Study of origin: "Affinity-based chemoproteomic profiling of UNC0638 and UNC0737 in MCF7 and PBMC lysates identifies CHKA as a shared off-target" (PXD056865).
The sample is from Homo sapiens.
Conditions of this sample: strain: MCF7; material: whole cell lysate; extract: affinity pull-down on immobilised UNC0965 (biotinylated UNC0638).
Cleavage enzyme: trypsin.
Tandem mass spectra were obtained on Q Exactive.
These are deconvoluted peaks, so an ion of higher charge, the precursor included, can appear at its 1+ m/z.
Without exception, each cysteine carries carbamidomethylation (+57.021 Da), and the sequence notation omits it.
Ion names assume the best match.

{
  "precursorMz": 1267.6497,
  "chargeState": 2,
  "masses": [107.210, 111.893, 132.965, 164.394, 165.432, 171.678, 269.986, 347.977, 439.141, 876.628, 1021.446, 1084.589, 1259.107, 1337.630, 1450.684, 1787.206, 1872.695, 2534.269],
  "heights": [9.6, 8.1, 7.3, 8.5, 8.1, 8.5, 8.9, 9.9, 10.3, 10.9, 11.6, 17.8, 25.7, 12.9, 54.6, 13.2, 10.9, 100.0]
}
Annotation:
  1084.59 y10
  1337.63 b11
  1450.68 b12 +I
  1021.45 b8-NH3
Best match: ERQQFEGYGLEIPDILNASNLK (0.60)
Observed mass: 2533.285 Da